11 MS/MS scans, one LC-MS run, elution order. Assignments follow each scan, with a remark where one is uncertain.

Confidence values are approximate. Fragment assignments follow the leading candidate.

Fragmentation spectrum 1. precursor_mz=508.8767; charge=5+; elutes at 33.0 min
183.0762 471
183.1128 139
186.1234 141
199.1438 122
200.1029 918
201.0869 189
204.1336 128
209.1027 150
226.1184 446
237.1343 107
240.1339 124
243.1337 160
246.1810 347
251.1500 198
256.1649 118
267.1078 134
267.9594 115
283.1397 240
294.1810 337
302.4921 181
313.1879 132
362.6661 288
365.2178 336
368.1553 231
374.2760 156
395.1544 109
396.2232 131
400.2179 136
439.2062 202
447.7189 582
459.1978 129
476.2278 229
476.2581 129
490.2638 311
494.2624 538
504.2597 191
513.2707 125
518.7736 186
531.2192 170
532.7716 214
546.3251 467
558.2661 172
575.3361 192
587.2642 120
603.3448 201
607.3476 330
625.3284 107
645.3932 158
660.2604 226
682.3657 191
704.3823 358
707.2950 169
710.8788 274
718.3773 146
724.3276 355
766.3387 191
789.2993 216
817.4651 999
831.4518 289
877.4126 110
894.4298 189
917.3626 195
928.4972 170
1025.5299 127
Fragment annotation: y2+ +VK at 246.1810 | y3+ +K at 374.2760 | y5+ +GD at 546.3251 | y6+ +V at 645.3932 | y8+ +AD at 831.4518 | y9+ +H[Carbamidomethyl] at 1025.5299 | y9++ at 513.2707 | y12++ +PQL at 682.3657 | y13++ +G at 710.8788 | b5+ at 587.2642 | b6+ +H at 724.3276 | b6++ at 362.6661 | b8+ +LG at 894.4298 | b8++ at 447.7189 | b9++ +I at 504.2597 | y11-NH3++ at 625.3284 | b2-NH3+ at 183.1128 | b6-NH3+ at 707.2950 | b8-NH3++ at 439.2062 | internal-GPQ at 283.1397 | internal-LGPQ at 396.2232 | internal-VGDK at 400.2179
Best match: KAEEEHLGILGPQLH[Carbamidomethyl]ADVGDKVK
Certainty: favoured
Alternatives: -
Measured neutral mass: 2539.347 Da

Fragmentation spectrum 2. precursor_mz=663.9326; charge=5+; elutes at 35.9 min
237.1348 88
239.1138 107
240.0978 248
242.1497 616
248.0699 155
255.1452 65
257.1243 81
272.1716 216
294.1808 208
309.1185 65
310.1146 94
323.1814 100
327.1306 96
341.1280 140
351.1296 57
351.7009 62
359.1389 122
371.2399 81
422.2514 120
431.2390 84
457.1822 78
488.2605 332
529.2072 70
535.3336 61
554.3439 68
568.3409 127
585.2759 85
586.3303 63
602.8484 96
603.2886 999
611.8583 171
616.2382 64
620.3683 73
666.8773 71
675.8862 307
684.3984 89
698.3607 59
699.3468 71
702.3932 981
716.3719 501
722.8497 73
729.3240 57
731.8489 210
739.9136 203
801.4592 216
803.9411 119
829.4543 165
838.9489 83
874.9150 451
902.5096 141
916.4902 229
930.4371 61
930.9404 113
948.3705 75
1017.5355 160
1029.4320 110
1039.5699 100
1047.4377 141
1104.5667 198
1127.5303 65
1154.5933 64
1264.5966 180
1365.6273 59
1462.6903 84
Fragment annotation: y2+ +FK at 294.1808 | y3+ +H at 431.2390 | y4+ +G at 488.2605 | y5+ +N[Deamidated] at 603.2886 | y6+ +L at 716.3719 | y7+ +L at 829.4543 | y8+ +S at 916.4902 | y9+ +T at 1017.5355 | y10+ +S at 1104.5667 | y11+ +C[Carbamidomethyl] at 1264.5966 | y12+ +T at 1365.6273 | y13+ +P at 1462.6903 | y13++ at 731.8489 | b3+ +KGH at 323.1814 | b4+ +V at 422.2514 | b5+ +L at 535.3336 | b10++ at 568.3409 | b11++ +S at 611.8583 | b12++ +Q at 675.8862 | b13++ +Q at 739.9136 | b14++ +Q at 803.9411 | y6-NH3+ at 699.3468 | y13-H2O++ at 722.8497 | b11-H2O++ at 602.8484 | b12-H2O++ at 666.8773 | b15-NH3++ at 838.9489 | internal-HV at 237.1348 | internal-SC[Carbamidomethyl] at 248.0699 | internal-QQ at 257.1243 | internal-N[Deamidated]GH at 310.1146 | internal-C[Carbamidomethyl]PT-H2O at 341.1280 | internal-C[Carbamidomethyl]PT at 359.1389 | internal-N[Deamidated]GHF at 457.1822
Best match: KGHVLFRPTVSQQQSC[Carbamidomethyl]PTC[Carbamidomethyl]STSLLN[Deamidated]GHFK
Certainty: secure
Alternatives: -
Modified residues: carbamidomethylation on C16, carbamidomethylation on C19 and deamidation on N25 | Calculated monoisotopic mass: 3314.6289 Da | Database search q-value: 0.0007 | Measured neutral mass: 3314.627 Da

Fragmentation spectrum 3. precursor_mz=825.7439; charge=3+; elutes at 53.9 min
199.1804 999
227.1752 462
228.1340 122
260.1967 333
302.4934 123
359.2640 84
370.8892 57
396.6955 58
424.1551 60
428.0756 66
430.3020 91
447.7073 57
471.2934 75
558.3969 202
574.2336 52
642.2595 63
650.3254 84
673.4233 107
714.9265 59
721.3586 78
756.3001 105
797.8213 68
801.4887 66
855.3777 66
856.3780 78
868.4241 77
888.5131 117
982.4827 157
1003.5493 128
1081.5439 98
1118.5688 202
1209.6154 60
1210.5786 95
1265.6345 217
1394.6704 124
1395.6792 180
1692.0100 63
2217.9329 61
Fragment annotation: y2+ +LK at 260.1967 | y3+ +V at 359.2640 | y4+ +A at 430.3020 | y5+ +K at 558.3969 | y6+ +D at 673.4233 | y7+ +Q at 801.4887 | y8+ +S at 888.5131 | y9+ +D at 1003.5493 | y10+ +D at 1118.5688 | y11+ +F at 1265.6345 | y12+ +E at 1394.6704 | b2+ +IL at 227.1752 | b6+ at 650.3254 | b7+ +A at 721.3586 | b8+ +F at 868.4241 | b9+ +N at 982.4827 | b10+ +V at 1081.5439 | b11+ +E at 1210.5786 | a2+ at 199.1804 | internal-LN at 228.1340 | internal-NN[Deamidated]GH at 424.1551 | y12+ iso1 at 1395.6792
Best match: ILNN[Deamidated]GHAFNVEFDDSQDKAVLK
Certainty: probable
Alternatives: ILN[Deamidated]NGHAFNVEFDDSQDKAVLK (outside chance)
Modified residues: deamidation on N4 | Calculated monoisotopic mass: 2474.2078 Da | Measured neutral mass: 2474.210 Da

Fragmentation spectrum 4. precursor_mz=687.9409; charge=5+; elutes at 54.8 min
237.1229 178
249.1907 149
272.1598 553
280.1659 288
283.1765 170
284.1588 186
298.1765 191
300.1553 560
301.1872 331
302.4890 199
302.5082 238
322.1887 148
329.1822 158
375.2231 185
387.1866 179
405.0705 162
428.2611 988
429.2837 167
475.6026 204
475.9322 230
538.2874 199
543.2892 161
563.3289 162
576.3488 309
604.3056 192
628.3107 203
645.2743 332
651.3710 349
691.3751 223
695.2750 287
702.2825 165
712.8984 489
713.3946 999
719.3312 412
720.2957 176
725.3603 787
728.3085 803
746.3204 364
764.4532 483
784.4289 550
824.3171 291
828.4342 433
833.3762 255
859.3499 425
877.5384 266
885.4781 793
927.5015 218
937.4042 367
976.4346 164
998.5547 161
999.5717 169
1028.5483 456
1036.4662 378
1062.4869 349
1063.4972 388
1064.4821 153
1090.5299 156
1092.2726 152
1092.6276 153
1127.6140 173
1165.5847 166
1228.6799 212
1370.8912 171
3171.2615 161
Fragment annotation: y4+ at 429.2837 | y5+ +F at 576.3488 | y6+ +D at 691.3751 | y7+ +H at 828.4342 | y8+ +V at 927.5015 | y9+ +T at 1028.5483 | y10+ +V at 1127.6140 | y11+ +T at 1228.6799 | y13++ +PV at 712.8984 | y13+++ at 475.6026 | b2+ +[Carbamidomethyl]-LE at 300.1553 | b3+ +S at 387.1866 | b5+ +EE at 645.2743 | b6+ +T at 746.3204 | b8+ +MV at 976.4346 | y5-NH3++ at 280.1659 | y22-NH3++ at 1165.5847 | b6-H2O+ at 728.3085 | b7-H2O+ at 859.3499 | a2+ at 272.1598 | internal-PGK at 283.1765 | internal-PVT at 298.1765
Best match: [Carbamidomethyl]-LESEETMVLEAHDAQGDVPVTVTVHDFPGKK
Certainty: outside chance
Alternatives: -
Measured neutral mass: 3434.668 Da

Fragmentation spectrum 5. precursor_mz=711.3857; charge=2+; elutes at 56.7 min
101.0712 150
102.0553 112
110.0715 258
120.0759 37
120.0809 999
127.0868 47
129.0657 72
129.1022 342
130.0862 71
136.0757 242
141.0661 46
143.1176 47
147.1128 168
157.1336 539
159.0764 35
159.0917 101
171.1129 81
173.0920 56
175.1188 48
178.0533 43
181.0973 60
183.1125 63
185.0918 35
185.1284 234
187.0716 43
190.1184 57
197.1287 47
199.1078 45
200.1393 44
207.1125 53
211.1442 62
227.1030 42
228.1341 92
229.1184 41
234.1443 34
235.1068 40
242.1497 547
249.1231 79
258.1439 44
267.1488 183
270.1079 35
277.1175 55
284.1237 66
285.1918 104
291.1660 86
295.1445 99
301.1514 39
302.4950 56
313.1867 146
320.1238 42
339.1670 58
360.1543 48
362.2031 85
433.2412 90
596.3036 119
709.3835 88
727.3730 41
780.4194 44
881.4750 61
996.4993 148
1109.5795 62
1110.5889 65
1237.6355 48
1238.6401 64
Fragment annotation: y1+ +K at 147.1128 | y2+ +S at 234.1443 | y3+ +G at 291.1660 | y4+ +A at 362.2031 | y5+ +A at 433.2412 | y6+ +Y at 596.3036 | y7+ +L at 709.3835 | y8+ +A at 780.4194 | y9+ +T at 881.4750 | y10+ +D at 996.4993 | y11+ +L at 1109.5795 | y13+ +GA at 1237.6355 | b2+ +AL at 185.1284 | b3+ +G at 242.1497 | b4+ +A at 313.1867 | y1-H2O+ at 129.1022 | y1-NH3+ at 130.0862 | a2+ at 157.1336 | a4+ at 285.1918 | Imm-Y at 136.0757 | y11+ iso1 at 1110.5889 | y13+ iso1 at 1238.6401
Best match: ALGALDTALYAAGSK
Certainty: secure
Alternatives: -
Modified residues: none | Calculated monoisotopic mass: 1420.7562 Da | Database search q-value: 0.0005 | Measured neutral mass: 1420.757 Da

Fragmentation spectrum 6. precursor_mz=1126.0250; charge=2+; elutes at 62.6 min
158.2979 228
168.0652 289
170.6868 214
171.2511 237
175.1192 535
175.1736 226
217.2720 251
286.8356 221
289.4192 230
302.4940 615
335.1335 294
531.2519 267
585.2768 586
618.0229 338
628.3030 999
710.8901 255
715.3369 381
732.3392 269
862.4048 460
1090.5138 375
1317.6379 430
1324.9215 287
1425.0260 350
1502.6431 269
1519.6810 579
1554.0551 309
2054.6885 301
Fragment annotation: y1+ +R at 175.1192 | y5+ at 531.2519 | y6+ +P at 628.3030 | y7+ +S at 715.3369 | y8+ +F at 862.4048 | y10+ +EV at 1090.5138 | y12+ +QV at 1317.6379 | y14+ +SD at 1519.6810 | b3+ +[Carbamidomethyl]-YGG at 335.1335 | b5+ +LH at 585.2768 | b6+ +F at 732.3392
Best match: [Carbamidomethyl]-YGGLHFSDQVEVFSPPGSDR
Certainty: favoured
Alternatives: -
Measured neutral mass: 2250.035 Da

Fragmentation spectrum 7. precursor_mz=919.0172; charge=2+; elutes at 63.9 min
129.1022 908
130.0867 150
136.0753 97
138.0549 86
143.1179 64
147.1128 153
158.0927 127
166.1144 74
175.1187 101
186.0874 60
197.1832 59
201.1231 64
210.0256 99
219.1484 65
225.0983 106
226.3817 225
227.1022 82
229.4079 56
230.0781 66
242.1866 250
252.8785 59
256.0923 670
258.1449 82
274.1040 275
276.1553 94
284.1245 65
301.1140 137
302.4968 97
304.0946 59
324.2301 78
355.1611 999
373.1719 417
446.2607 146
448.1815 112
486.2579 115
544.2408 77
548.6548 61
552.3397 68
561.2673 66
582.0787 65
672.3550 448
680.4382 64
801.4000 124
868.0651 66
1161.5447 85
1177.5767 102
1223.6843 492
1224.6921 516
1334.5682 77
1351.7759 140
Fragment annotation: y1+ +K at 147.1128 | y2+ +E at 276.1553 | y4+ +GL at 446.2607 | y6+ +PE at 672.3550 | y7+ +E at 801.4000 | y11+ at 1223.6843 | y12+ +K at 1351.7759 | b2+ +[Carbamidomethyl]-DT at 274.1040 | b3+ +V at 373.1719 | b4+ +I at 486.2579 | y1-H2O+ at 129.1022 | y1-NH3+ at 130.0867 | y2-H2O+ at 258.1449 | b2-H2O+ at 256.0923 | b3-H2O+ at 355.1611 | internal-TV at 201.1231 | internal-EP at 227.1022 | internal-IK at 242.1866 | internal-PEG at 284.1245 | internal-PLL at 324.2301 | internal-PLLVE at 552.3397 | y11+ iso1 at 1224.6921
Best match: [Carbamidomethyl]-DTVIKPLLVEPEGLEK
Certainty: favoured
Alternatives: D[Carbamidomethyl]TVIKPLLVEPEGLEK (outside chance)
Measured neutral mass: 1836.020 Da

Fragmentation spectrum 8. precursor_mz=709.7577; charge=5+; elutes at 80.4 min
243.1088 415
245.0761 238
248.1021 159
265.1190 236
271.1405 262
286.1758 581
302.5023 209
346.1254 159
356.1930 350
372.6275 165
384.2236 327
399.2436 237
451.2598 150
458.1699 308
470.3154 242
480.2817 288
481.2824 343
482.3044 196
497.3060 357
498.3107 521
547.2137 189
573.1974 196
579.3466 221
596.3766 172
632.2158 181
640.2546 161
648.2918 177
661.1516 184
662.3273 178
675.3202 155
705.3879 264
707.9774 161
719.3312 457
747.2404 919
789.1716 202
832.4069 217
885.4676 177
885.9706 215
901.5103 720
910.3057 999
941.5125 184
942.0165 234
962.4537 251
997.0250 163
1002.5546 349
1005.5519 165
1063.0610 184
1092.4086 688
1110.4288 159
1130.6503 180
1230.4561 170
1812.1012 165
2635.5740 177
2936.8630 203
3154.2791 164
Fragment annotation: y6+ at 705.3879 | y8+ +PV at 901.5103 | y8++ at 451.2598 | y9+ +T at 1002.5546 | y10+ +K at 1130.6503 | y16++ at 941.5125 | y17++ +Q at 1005.5519 | b5+ at 632.2158 | b6+ +D at 747.2404 | b7+ +Y at 910.3057 | b9+ +LS at 1110.4288 | y17-NH3++ at 997.0250 | b9-H2O+ at 1092.4086 | internal-SVV at 286.1758 | internal-LNQ at 356.1930 | internal-PC[Carbamidomethyl]AE at 458.1699 | internal-PC[Carbamidomethyl]AED at 573.1974 | y16++ iso1 at 942.0165
Best match: [Carbamyl]-MPC[Carbamidomethyl]AEDYLSVVLNQLC[Carbamidomethyl]VLHEKTPVSDRVTK
Certainty: uncertain
Alternatives: -
Measured neutral mass: 3543.752 Da

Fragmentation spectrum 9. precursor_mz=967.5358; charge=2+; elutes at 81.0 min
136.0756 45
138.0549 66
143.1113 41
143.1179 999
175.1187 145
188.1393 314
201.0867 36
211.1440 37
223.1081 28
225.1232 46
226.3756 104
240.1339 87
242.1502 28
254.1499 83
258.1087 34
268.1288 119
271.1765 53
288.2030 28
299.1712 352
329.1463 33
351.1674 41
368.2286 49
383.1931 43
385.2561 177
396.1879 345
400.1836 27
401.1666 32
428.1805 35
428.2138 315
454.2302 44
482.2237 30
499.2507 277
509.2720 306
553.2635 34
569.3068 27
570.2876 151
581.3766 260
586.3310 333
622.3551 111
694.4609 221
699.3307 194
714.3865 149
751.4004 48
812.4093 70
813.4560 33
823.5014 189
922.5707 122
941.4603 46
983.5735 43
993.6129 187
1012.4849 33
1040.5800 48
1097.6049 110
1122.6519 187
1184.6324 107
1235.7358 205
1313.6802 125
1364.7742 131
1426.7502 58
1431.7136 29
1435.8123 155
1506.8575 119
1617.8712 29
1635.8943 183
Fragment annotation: y1+ +R at 175.1187 | y2+ +I at 288.2030 | y3+ +P at 385.2561 | y5+ +PV at 581.3766 | y6+ +L at 694.4609 | y7+ +E at 823.5014 | y8+ +V at 922.5707 | y9+ +A at 993.6129 | y10+ +E at 1122.6519 | y11+ +L at 1235.7358 | y12+ +E at 1364.7742 | y13+ +A at 1435.8123 | y14+ +A at 1506.8575 | y15+ +E at 1635.8943 | b2+ +[Carbamidomethyl]-LQ at 299.1712 | b3+ +E at 428.2138 | b4+ +A at 499.2507 | b5+ +A at 570.2876 | b6+ +E at 699.3307 | b7+ +L at 812.4093 | b8+ +E at 941.4603 | b9+ +A at 1012.4849 | y3-NH3+ at 368.2286 | y15-H2O+ at 1617.8712 | b4-NH3+ at 482.2237 | b5-NH3+ at 553.2635 | a1+ at 143.1179 | a2+ at 271.1765 | internal-EA at 201.0867 | internal-LP at 211.1440 | internal-QE at 258.1087 | internal-QEA at 329.1463 | internal-QEAA at 400.1836 | internal-EAAE at 401.1666
Best match: [Carbamidomethyl]-LQEAAELEAVELPVPIR
Certainty: favoured
Alternatives: -
Measured neutral mass: 1933.057 Da

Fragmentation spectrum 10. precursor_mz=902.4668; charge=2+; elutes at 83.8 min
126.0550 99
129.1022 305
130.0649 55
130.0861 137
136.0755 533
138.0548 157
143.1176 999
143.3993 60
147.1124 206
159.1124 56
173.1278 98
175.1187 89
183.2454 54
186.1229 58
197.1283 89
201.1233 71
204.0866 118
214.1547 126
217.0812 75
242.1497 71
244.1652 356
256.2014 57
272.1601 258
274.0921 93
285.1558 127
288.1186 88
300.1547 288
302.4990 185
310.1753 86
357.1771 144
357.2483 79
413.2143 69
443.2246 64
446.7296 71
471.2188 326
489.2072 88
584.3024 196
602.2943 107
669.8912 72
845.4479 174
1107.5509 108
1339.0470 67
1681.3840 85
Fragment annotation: y1+ +K at 147.1124 | y2+ +P at 244.1652 | y3+ +L at 357.2483 | y7+ at 845.4479 | y9+ +FD at 1107.5509 | b2+ +[Carbamidomethyl]-IE at 300.1547 | b3+ +G at 357.1771 | b4+ +N at 471.2188 | b5+ +L at 584.3024 | y1-H2O+ at 129.1022 | y1-NH3+ at 130.0861 | a1+ at 143.1176 | a2+ at 272.1601 | a4+ at 443.2246 | internal-GNL at 285.1558 | internal-PNNY at 489.2072 | internal-PNNYL at 602.2943 | Imm-Y at 136.0755
Best match: [Carbamidomethyl]-IEGNLIFDPNNYLPK
Certainty: favoured
Alternatives: -
Measured neutral mass: 1802.919 Da

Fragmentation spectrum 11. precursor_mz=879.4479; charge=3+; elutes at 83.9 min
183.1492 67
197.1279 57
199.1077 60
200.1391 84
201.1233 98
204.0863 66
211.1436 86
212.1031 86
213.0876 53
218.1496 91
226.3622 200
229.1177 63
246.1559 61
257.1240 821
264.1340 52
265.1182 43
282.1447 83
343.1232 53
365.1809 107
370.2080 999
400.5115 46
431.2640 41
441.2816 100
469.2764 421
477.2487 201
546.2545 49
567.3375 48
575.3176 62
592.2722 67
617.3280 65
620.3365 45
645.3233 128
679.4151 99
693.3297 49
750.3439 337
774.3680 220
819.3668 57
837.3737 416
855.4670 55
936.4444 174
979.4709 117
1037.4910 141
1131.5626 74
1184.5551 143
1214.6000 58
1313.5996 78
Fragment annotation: y2+ +AK at 218.1496 | y4+ +C[Carbamidomethyl]V at 477.2487 | y5+ +D at 592.2722 | y7+ +GT at 750.3439 | y8+ +S at 837.3737 | y9+ +V at 936.4444 | y10+ +T at 1037.4910 | y11+ +F at 1184.5551 | y12+ +E at 1313.5996 | y18++ at 979.4709 | b2+ +[Carbamidomethyl]-AQ at 257.1240 | b3+ +L at 370.2080 | b4+ +V at 469.2764 | b6+ +PL at 679.4151 | y2-H2O+ at 200.1391 | y2-NH3+ at 201.1233 | y8-H2O+ at 819.3668 | a4+ at 441.2816 | internal-PL-CO at 183.1492 | internal-VP at 197.1279 | internal-PL at 211.1436 | internal-VE at 229.1177 | internal-PPS-H2O at 264.1340 | internal-TY at 265.1182 | internal-PPS at 282.1447 | internal-PPSTY at 546.2545 | internal-PPSTYV at 645.3233
Best match: [Carbamidomethyl]-AQLVPLPPSTYVEFTVSGTDC[Carbamidomethyl]VAK
Certainty: favoured
Alternatives: -
Measured neutral mass: 2635.322 Da

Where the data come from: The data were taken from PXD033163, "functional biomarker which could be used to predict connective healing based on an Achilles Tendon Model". The biological material was derived from Homo sapiens. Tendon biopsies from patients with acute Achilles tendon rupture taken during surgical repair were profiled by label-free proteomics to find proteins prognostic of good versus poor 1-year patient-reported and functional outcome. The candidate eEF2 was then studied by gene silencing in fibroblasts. Sample conditions: material: Achilles tendon biopsy; clinical group: acute Achilles tendon rupture; method: C18 nanoLC, Q Exactive HF, data-dependent HCD. The digest was prepared with trypsin. The fragmentation method was HCD.